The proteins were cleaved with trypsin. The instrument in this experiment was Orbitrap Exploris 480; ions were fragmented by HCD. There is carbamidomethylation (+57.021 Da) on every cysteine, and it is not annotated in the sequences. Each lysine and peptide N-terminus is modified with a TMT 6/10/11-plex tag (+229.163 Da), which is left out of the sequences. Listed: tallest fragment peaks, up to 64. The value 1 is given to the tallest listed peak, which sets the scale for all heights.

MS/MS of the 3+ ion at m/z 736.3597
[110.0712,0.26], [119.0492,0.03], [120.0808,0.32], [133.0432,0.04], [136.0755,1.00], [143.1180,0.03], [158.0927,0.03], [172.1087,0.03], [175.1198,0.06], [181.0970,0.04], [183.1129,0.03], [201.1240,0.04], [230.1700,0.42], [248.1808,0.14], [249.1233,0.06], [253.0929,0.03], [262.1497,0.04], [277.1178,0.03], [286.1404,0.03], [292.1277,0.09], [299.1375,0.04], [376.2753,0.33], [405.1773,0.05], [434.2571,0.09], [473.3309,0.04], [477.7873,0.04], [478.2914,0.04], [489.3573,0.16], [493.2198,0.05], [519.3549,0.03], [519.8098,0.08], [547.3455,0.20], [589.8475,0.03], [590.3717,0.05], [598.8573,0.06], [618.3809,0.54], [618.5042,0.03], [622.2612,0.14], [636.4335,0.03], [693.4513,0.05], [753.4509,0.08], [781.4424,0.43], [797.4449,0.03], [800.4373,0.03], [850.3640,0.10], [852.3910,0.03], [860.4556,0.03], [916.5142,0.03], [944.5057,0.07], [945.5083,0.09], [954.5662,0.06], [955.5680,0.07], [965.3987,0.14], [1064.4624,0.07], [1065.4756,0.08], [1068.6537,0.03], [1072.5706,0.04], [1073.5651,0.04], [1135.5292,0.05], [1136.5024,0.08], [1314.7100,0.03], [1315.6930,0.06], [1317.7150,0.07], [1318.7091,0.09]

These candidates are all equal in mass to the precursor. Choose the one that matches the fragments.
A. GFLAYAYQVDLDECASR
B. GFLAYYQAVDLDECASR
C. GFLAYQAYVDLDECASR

Candidate B, GFLAYYQAVDLDECASR. b and y ions that find a matching peak: 11 for A, 13 for B and 11 for C.

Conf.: very high, 99%
Assigned peaks:
- imm. Y, 136.0755
- b4, 618.3809
- b5, 781.4424
- cleaved tag, 230.1700
- imm. F, 120.0808
- b3, 547.3455
- y8, 965.3987
- y5, 622.2612
- y7, 850.3640
- internal YQ, 292.1277
- b2, 434.2571
- a5, 753.4509
- y9, 1064.4624
- b6, 944.5057
- y1, 175.1198
- y4, 493.2198
- b7 M+1, 1073.5651
- imm. C(cam), 133.0432
- b7, 1072.5706
- y2, 262.1497
- a3, 519.3549
- a6, 916.5142
- internal AVD, 286.1404
- y1-17, 158.0927